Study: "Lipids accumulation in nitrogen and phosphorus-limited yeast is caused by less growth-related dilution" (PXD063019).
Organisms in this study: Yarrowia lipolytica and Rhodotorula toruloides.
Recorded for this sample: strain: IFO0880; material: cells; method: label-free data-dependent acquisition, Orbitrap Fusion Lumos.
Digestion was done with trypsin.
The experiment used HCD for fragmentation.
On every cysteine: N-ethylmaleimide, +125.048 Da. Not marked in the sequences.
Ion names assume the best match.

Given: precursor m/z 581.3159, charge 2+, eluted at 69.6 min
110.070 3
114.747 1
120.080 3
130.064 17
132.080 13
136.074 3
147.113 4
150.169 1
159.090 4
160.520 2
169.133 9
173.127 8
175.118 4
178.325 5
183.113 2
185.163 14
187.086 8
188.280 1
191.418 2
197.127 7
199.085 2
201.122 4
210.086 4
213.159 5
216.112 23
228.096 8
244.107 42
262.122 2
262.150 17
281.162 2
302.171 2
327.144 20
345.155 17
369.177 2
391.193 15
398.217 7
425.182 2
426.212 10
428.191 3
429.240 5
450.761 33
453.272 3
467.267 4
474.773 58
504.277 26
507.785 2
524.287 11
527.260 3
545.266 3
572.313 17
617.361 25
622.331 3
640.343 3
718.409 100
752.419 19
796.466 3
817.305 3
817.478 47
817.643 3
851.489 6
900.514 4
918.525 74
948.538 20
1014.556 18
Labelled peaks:
m/z 175.12: y1 +R
m/z 262.15: y2 +S
m/z 391.19: y3 +E
m/z 504.28: y4 +L
m/z 617.36: y5 +L
m/z 718.41: y6 +T
m/z 817.48: y7 +V
m/z 918.53: y8 +T
m/z 244.11: b2 +GW
m/z 345.16: b3 +T
m/z 545.27: b5 +VT
m/z 900.51: y8-H2O
m/z 450.76: y8-H2O^2+
m/z 327.14: b3-H2O
m/z 426.21: b4-H2O
m/z 527.26: b5-H2O
m/z 640.34: b6-H2O
m/z 216.11: a2
m/z 572.31: p-H2O^2+
m/z 173.13: internal-TV-CO
m/z 183.11: internal-TV-H2O
m/z 201.12: internal-TV
m/z 302.17: internal-TVT
m/z 159.09: imm(W)
Possible identities:
#1 GWTVTLLESR - 0.99
Calculated mass: 1160.6190 Da; Mass error: -1.5 ppm; Explained intensity: 64%; Backbone bonds with an ion: 8 of 9; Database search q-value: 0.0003; Measured neutral mass: 1160.617 Da